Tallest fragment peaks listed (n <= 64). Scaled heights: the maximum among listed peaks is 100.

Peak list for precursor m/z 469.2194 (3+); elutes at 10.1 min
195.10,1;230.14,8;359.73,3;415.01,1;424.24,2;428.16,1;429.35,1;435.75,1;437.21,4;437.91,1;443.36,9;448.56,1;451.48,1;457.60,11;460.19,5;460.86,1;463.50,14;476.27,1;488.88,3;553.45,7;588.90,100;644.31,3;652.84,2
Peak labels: [(359.73, "y6(2+)"), (488.88, "y8(2+) +EE"), (553.45, "y9(2+) +E"), (588.90, "y10(2+) +A"), (230.14, "b2 +TQ"), (457.60, "b8-NH3(2+)"), (463.50, "precursor-H2O(3+)")]
Sequence: TQAEEENKETAR (90%)
PTMs: none | Calculated mass: 1404.6481 Da | Explained intensity: 80% | Cleavages seen: 4 of 11 | Protein's organism: Butyrivibrio fibrisolvens | Observed mass: 1404.636 Da | Order not fixed by the main ion series: T1-Q2, N7-R12

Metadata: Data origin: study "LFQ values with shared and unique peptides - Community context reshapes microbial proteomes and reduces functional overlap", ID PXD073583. The sample: medium: YCFA medium. Protease: trypsin. Fragmented by CID. Fragment m/z values are accurate only to about 0.5.